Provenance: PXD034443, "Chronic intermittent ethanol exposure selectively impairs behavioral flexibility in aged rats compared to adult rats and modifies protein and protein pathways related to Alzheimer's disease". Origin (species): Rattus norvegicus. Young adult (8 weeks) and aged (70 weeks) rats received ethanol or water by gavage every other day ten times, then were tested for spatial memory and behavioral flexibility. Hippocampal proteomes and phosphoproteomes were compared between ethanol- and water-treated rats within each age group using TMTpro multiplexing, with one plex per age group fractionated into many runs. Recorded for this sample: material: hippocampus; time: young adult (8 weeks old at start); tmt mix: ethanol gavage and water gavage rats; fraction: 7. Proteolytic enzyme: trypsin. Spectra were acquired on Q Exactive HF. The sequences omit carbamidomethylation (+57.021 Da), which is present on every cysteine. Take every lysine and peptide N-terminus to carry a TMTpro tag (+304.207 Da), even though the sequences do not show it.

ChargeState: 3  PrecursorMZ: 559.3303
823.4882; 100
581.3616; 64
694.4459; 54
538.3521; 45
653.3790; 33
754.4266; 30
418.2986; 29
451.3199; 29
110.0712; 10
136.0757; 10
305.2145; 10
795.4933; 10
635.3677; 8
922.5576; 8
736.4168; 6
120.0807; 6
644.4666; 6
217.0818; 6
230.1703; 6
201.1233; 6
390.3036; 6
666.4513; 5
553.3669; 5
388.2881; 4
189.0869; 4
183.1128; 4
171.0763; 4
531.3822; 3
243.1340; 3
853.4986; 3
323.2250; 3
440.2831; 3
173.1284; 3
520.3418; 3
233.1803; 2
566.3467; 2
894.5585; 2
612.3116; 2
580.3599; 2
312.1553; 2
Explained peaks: 451.3199 [y1+], 538.3521 [y2+], 653.3790 [y3+], 754.4266 [y4+], 853.4986 [y5+], 418.2986 [b1+], 581.3616 [b2+], 694.4459 [b3+], 823.4882 [b4+], 922.5576 [b5+], 520.3418 [y2-H2O+], 635.3677 [y3-H2O+], 736.4168 [y4-H2O+], 390.3036 [a1+], 553.3669 [a2+], 666.4513 [a3+], 795.4933 [a4+], 894.5585 [a5+], 173.1284 [internal VT-CO], 183.1128 [internal VT-H2O], 189.0869 [internal TD-CO], 201.1233 [internal VT], 217.0818 [internal TD], 243.1340 [internal LE], 136.0757 [imm(Y)], 305.2145 [tag ion]
Best hit: LYLEVTDSK
Confidence in the match: almost certain, 99%
Formula: C64[13C]14H128N12[15N]4O23 | Share of listed intensity explained: 90% | Cleavages seen: 8 of 8 | Protein: General vesicular transport factor p115 (Uso1, P41542)